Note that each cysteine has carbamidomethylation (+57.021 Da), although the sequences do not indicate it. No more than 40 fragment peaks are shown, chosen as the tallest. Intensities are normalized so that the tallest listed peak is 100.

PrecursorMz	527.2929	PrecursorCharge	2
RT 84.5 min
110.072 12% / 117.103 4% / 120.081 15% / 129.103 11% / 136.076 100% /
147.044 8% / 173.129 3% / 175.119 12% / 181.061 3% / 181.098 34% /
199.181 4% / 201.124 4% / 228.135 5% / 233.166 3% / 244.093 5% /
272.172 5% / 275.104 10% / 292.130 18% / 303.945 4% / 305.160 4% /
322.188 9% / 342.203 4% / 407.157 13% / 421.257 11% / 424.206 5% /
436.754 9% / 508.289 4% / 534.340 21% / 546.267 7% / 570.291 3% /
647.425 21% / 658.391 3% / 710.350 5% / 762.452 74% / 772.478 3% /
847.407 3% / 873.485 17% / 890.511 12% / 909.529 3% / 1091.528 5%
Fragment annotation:
136.08 imm Y
762.45 y6+
534.34 y4+
647.43 y5+
292.13 b2+
873.49 y7-NH3+
120.08 imm F
407.16 b3+
175.12 y1+
890.51 y7+
421.26 y3+
275.10 b2-NH3+
322.19 y2+
436.75 y7-H2O++
244.09 int. QD
342.20 int. DIL
305.16 y2-NH3+
Rank 1: YQDILVFR
Assignment confidence: 0.99
Molecular formula: C50H76N12O13; Theoretical neutral mass: 1052.5655 Da; Precursor error: +5.5 ppm; Share of listed intensity explained: 72%; Protein's organism: Mus musculus; Measured neutral mass: 1052.571 Da; Stretches of unproven order: none
Probably co-isolated: VQFIPFHSDLGYR, charge 3, m/z 526.94; its peaks: b2+ 228.14, y4+ 508.29, y6+ 710.35, y7+ 847.41, y9+ 1091.53

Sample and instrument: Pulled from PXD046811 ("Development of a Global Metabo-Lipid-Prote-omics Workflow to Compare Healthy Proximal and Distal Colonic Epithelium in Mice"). Material from Mus musculus was analysed. The sample: genotype: wild type; health: healthy. Enzyme used for proteolysis: trypsin. Instrument: Q Exactive HF-X (fragmentation by HCD).